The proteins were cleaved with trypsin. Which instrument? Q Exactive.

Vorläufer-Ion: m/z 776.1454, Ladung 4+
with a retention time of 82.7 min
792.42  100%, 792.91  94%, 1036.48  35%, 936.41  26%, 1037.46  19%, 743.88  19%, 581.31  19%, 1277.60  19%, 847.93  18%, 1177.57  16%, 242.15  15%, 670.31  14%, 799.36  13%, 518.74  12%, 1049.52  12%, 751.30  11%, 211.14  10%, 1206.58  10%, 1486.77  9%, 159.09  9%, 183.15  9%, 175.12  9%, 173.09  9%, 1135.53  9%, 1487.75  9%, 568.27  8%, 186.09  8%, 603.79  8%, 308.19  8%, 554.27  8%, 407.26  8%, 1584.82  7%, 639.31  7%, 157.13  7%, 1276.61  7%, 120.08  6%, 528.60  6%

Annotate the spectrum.
175.12 = y1, 670.31 = y6, 799.36 = y7, 936.41 = y8, 1049.52 = y9, 1177.57 = y10, 1276.61 = y11, 1486.77 = y13, 743.88 = y13(2+), 792.42 = y14(2+), 528.60 = y14(3+), 173.09 = b2, 1036.48 = b10, 518.74 = b10(2+), 1135.53 = b11, 568.27 = b11(2+), 1206.58 = b12, 603.79 = b12(2+), 1277.60 = b13, 639.31 = b13(2+), 847.93 = b17-H2O(2+), 183.15 = internal LP-CO, 211.14 = internal LP, 242.15 = internal LQ, 308.19 = internal PPL, 407.26 = internal PPLV

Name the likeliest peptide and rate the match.
TALPHGTDNEVAALQPPLVQLHEGSSYTR [99%]

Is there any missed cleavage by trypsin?
Count: 0.

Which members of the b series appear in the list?
b2, b10, b11, b12 and b13.

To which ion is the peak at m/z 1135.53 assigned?
The peak at m/z 1135.53 belongs to b11, i.e. the first 11 residues (TALPHGTDNEV), charge 1+.